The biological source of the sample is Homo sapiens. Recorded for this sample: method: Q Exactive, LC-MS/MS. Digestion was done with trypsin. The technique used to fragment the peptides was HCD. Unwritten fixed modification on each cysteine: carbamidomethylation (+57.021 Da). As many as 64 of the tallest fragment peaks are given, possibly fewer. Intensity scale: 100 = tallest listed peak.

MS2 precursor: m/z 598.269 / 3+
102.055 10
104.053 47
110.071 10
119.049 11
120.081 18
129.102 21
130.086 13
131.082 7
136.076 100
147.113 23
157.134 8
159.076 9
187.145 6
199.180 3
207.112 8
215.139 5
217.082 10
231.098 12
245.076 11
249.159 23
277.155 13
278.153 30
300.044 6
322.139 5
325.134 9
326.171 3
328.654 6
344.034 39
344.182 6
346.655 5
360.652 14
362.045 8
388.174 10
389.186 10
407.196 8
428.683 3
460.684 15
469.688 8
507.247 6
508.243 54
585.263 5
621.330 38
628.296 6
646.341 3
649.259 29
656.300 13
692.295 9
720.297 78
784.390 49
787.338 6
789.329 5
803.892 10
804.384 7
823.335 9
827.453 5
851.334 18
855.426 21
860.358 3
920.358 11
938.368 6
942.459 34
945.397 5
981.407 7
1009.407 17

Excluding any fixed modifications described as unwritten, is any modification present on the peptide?
Yes: oxidation on M1.

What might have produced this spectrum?
#1 M(ox)SREEAMSAYITEMK: secure

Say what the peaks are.
imm. E = 102.055; imm. M = 104.053; y1-H2O = 129.102; y1-NH3 = 130.086; internal SA-CO = 131.082; imm. Y = 136.076; y1 = 147.113; internal SA = 159.076; internal IT-CO = 187.145; internal IT = 215.139; internal TE = 231.098; internal YI-CO = 249.159; internal YI = 277.155; y2 = 278.153; internal SAY = 322.139; b5^2 = 325.134; internal ITE-H2O = 326.171; internal ITE = 344.182; b6^2 = 360.652; y3-H2O = 389.186; y3 = 407.196; b8-H2O^2 = 460.684; b8^2 = 469.688; internal YITE = 507.247; y4 = 508.243; b5-CH4SO = 585.263; y5 = 621.330; b5 = 649.259; b6-CH4SO = 656.300; b6 = 720.297; y6 = 784.390; b7-CH4SO = 787.338; b7 = 851.334; y7 = 855.426; b8-H2O = 920.358; b8 = 938.368; y8 = 942.459; a9 = 981.407; b9 = 1009.407

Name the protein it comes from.
Acyl-CoA-binding domain-containing protein 4 (ACBD4, Q8NC06), residues 79 to 93.

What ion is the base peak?
Assignment for m/z 136.076: imm. Y, i.e. the immonium ion of tyrosine.

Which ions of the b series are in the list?
b5, b6, b7, b8 and b9.

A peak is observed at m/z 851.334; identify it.
m/z 851.334 is labelled b7, which refers to the first 7 residues (MSREEAM), charge 1+.